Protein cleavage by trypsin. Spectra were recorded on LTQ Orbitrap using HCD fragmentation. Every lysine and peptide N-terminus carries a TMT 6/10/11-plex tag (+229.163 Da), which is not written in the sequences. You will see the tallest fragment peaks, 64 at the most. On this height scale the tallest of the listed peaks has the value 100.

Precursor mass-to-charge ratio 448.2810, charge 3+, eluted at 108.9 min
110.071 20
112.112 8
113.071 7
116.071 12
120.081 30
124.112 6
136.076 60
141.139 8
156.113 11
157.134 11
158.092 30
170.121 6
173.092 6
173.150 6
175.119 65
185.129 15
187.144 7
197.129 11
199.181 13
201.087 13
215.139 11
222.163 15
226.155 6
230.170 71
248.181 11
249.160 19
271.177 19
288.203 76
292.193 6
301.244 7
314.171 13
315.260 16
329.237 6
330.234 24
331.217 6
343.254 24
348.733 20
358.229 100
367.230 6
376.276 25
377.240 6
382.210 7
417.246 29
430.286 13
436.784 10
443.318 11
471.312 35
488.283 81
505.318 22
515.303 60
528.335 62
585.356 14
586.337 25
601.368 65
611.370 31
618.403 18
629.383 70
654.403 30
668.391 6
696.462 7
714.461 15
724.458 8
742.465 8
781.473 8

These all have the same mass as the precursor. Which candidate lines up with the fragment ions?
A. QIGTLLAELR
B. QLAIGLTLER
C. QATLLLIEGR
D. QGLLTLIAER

A

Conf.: 99%
Fragment assignments: 157.13 = int. LA-CO, 158.09 = y1-NH3, 173.09 = int. AE-CO, 175.12 = y1, 185.13 = int. LA, 187.14 = int. TL-CO, 197.13 = int. TL-H2O, 201.09 = int. AE, 215.14 = int. TL, 230.17 = intact tag, 271.18 = y2-NH3, 288.20 = y2, 314.17 = int. LAE, 330.23 = a1, 358.23 = b1, 417.25 = y3, 443.32 = a2, 471.31 = b2, 488.28 = y4, 528.34 = b3, 601.37 = y5, 611.37 = b4-H2O, 629.38 = b4, 724.46 = b5-H2O, 742.47 = b5